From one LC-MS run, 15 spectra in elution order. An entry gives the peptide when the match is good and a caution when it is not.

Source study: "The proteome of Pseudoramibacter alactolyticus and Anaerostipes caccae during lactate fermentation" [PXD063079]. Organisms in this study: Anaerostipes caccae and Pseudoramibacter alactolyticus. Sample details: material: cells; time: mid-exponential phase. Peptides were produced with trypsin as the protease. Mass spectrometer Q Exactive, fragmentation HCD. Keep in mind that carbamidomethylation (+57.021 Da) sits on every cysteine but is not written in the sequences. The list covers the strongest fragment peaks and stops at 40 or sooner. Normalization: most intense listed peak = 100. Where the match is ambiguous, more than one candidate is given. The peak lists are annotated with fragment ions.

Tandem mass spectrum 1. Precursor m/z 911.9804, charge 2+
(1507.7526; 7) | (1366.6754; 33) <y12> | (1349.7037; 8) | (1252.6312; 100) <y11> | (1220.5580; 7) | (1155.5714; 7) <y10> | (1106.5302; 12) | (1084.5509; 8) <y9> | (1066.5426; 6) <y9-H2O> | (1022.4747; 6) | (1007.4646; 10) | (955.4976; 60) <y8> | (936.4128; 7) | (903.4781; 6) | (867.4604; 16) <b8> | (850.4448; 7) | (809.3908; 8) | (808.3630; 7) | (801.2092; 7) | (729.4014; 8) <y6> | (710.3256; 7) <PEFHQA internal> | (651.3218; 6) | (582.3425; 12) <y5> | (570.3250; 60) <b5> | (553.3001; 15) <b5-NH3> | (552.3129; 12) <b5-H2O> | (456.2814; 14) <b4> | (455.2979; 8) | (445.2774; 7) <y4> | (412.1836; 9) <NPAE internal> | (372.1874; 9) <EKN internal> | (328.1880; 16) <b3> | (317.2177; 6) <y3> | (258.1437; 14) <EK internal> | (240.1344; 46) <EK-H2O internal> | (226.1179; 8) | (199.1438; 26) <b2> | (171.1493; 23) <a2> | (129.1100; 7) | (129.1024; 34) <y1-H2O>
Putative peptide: VVEKNPAEPEFHQAVK selected as M+1 (99%)

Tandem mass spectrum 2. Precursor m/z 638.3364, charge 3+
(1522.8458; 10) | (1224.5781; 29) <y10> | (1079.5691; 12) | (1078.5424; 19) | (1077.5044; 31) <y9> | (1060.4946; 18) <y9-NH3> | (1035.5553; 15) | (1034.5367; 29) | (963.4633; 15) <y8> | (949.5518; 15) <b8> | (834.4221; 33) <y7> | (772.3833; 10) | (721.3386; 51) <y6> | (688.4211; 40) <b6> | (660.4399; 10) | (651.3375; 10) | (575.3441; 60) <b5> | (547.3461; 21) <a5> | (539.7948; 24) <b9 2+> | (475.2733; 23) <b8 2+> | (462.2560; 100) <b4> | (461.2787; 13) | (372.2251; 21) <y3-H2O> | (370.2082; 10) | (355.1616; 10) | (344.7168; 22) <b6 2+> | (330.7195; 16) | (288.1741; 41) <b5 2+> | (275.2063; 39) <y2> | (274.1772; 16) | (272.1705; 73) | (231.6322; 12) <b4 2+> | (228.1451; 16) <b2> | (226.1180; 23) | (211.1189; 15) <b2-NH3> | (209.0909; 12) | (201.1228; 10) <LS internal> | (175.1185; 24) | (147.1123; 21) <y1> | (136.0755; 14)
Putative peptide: ARPHLIFNELSDEDKK selected as M+1 (99%)

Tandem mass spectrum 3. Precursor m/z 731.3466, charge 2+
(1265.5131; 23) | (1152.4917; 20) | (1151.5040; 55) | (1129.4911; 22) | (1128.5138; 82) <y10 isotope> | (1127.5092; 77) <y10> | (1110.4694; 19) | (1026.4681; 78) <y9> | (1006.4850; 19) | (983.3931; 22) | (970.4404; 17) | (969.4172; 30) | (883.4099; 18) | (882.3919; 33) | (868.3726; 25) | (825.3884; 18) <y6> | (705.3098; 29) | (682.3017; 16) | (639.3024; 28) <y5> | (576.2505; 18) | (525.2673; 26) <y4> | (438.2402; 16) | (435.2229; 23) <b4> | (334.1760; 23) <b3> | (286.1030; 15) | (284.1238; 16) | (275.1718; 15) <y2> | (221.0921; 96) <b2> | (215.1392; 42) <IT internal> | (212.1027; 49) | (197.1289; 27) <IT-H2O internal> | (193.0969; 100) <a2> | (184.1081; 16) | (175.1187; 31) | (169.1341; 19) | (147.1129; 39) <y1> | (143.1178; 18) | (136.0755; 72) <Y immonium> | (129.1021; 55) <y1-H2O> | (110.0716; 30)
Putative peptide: GYITGSGWNSYQK selected as M+1 (99%)

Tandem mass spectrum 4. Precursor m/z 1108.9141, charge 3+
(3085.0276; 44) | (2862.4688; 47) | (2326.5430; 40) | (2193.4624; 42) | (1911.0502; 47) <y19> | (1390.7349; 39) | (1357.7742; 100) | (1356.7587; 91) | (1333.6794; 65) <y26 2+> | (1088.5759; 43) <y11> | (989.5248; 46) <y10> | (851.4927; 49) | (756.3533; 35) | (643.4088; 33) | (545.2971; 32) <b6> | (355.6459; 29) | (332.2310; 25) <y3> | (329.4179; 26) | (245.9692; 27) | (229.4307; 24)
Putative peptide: TSSGIVLPDSAQEKPQQGEVIAVGSGEVIDGKK selected as M+1 (50%)

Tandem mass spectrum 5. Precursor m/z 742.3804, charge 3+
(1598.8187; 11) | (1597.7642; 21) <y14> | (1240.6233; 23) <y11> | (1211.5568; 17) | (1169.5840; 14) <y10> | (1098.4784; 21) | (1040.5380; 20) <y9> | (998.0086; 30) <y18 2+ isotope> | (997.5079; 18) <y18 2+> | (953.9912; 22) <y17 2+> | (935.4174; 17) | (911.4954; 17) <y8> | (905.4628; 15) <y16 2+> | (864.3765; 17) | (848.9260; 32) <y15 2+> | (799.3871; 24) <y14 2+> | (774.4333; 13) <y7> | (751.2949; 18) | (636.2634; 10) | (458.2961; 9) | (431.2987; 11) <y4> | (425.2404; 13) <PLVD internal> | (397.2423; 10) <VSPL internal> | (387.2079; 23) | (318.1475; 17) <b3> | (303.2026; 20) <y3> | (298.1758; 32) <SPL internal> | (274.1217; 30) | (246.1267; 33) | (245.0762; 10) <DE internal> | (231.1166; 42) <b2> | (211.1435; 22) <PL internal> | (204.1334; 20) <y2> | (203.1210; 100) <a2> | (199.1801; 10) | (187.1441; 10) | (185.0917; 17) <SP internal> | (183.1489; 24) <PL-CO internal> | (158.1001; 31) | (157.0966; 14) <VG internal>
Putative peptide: MVSPLVDEIAEEHDEVKVGK selected as M+1 (99%)

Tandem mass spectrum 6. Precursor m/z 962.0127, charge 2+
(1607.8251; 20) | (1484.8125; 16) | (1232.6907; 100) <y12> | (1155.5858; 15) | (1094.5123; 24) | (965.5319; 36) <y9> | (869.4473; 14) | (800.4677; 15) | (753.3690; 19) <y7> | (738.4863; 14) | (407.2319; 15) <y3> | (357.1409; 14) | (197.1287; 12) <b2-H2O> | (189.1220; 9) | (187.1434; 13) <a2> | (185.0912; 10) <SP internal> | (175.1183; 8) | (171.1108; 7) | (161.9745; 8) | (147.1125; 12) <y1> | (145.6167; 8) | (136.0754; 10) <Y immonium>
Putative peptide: LTTGDTTPAVVLSTASPYK selected as M+1 (90%)

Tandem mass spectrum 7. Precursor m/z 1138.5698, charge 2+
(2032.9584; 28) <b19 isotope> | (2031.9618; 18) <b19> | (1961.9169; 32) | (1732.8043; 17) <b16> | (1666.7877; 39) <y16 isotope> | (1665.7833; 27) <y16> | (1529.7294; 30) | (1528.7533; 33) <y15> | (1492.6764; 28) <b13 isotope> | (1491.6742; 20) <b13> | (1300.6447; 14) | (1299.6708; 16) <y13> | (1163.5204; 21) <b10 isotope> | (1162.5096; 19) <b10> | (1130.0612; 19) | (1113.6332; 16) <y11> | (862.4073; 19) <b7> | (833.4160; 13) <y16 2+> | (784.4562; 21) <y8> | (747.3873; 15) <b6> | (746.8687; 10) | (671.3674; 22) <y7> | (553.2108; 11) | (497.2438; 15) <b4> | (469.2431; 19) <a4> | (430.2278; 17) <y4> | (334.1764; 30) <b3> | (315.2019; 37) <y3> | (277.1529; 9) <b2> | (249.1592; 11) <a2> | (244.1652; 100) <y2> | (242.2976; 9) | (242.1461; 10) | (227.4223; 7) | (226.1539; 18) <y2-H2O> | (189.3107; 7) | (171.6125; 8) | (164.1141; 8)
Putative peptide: IYGYLHDNGETVELGALDAPK selected as M+1 (99%)

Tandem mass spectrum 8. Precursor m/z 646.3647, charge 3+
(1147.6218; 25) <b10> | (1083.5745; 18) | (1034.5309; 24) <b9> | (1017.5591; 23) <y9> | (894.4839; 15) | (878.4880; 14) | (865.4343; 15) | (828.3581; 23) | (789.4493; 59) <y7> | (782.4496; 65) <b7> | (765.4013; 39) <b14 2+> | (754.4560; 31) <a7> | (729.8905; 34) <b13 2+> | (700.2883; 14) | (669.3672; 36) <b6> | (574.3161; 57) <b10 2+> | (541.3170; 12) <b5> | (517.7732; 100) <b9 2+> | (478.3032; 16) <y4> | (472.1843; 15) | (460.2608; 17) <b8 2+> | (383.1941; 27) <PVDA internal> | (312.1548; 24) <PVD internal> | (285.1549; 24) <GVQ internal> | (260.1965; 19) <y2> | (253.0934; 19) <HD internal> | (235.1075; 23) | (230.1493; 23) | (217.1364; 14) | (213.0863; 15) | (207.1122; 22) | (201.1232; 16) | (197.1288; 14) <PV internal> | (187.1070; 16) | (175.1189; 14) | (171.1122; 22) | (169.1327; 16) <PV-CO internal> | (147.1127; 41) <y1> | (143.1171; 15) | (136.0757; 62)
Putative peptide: IRDGVQLHDIPVDAFLK selected as M+1 (99%)

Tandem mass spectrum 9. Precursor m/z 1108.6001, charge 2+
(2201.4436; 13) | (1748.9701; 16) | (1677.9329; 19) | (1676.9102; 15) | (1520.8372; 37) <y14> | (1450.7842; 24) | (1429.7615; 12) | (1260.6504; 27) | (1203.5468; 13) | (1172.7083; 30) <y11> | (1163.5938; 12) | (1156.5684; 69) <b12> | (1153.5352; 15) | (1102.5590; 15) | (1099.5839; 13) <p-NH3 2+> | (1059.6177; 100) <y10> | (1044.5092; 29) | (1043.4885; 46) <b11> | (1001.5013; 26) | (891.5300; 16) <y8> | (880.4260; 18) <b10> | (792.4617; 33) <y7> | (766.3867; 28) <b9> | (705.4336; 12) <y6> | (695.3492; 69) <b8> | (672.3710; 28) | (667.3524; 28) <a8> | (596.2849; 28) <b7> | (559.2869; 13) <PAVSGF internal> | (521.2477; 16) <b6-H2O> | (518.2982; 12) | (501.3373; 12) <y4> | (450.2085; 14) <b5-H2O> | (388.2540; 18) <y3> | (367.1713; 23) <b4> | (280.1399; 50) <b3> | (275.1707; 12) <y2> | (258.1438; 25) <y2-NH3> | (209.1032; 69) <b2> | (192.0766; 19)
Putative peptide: AHASTAGVANYLPAVSGFLIQK selected as M+1 (99%)

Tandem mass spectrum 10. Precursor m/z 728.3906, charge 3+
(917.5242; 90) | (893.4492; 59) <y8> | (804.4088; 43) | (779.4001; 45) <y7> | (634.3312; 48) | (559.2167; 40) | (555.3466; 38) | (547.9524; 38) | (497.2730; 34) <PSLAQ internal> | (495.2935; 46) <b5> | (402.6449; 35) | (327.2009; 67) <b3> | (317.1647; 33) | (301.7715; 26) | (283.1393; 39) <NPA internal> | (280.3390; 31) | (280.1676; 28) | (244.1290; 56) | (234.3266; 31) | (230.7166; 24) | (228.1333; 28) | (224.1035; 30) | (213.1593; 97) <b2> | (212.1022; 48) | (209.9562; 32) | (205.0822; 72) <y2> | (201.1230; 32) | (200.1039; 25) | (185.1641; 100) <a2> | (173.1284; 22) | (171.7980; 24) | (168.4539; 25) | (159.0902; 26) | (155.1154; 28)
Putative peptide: IVNPAPSLAQAVQNAFDKIDA selected as M+1 (90%)

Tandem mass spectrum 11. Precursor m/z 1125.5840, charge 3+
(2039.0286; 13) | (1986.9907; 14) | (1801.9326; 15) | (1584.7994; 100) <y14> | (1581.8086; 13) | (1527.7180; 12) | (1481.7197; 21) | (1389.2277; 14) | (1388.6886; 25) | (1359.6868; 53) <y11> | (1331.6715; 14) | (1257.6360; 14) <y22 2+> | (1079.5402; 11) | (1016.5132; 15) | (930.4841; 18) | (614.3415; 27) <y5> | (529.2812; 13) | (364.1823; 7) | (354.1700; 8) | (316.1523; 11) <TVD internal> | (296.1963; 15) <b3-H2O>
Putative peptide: LVTVDAGGFPNFGIWSKPGAPFVCLEPWVGR selected as M+1 (35%) or LVTVDAGGFPN[Deamidated]FGIWSKPGAPFVCLEPWVGR (25%)
The extra dalton could be deamidation or an isotope peak.

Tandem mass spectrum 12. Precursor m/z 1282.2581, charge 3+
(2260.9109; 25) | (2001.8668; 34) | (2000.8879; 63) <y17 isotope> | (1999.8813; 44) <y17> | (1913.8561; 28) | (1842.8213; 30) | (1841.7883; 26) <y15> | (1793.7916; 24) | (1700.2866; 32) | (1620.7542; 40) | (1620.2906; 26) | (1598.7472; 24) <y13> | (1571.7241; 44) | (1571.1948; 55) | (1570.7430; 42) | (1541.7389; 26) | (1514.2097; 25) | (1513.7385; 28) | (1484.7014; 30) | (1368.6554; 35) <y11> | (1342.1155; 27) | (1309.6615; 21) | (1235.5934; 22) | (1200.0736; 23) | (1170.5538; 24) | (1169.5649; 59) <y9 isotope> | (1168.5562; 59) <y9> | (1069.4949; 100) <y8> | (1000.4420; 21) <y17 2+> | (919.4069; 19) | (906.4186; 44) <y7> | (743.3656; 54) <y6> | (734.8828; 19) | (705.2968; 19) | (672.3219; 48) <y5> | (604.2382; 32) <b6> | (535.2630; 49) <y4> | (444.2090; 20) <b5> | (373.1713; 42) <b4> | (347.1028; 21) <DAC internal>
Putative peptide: SGLDACVDTIENVAHFISANEDDSIVYYAHCISR selected as M+3 (85%)

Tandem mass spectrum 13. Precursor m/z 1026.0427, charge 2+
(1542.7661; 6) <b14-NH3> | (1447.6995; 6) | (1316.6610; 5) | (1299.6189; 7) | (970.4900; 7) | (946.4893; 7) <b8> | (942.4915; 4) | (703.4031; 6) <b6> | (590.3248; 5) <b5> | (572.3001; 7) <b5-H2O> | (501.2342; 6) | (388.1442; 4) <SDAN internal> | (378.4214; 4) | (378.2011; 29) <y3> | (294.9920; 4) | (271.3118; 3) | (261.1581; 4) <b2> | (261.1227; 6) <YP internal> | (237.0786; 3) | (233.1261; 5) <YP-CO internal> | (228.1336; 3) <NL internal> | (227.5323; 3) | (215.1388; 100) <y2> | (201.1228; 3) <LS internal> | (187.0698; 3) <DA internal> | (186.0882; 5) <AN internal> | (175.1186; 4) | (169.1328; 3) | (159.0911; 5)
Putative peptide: FLTEVLENLSDANLIYPV selected as M+1 (85%) or FLTEVLENLSDAN[Deamidated]LIYPV (5%)
The extra dalton could be deamidation or an isotope peak.

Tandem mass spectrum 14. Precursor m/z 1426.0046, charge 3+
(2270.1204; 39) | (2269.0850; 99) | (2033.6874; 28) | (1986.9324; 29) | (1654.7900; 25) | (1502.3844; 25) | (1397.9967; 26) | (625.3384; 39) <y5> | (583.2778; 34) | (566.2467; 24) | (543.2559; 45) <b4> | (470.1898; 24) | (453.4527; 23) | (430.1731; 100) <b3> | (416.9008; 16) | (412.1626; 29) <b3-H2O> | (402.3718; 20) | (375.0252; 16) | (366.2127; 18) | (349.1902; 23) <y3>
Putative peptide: EYHLFNYYGSPDADRITIAM[Oxidation]GSITDTIEETIDYLMAK selected as M+3 (30%) or EYHLFN[Deamidated]YYGSPDADRITIAM[Oxidation]GSITDTIEETIDYLMAK selected as M+2 (25%)
The extra dalton could be deamidation or an isotope peak.

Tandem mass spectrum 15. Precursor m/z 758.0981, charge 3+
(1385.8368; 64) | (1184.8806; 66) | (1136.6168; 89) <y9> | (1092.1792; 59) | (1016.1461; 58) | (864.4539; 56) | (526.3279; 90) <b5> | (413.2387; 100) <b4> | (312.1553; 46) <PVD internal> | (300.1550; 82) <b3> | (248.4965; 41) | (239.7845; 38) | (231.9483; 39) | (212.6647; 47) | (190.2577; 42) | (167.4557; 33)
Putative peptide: DAILLIVSNPVDILTYVAWR selected as M+1 (60%)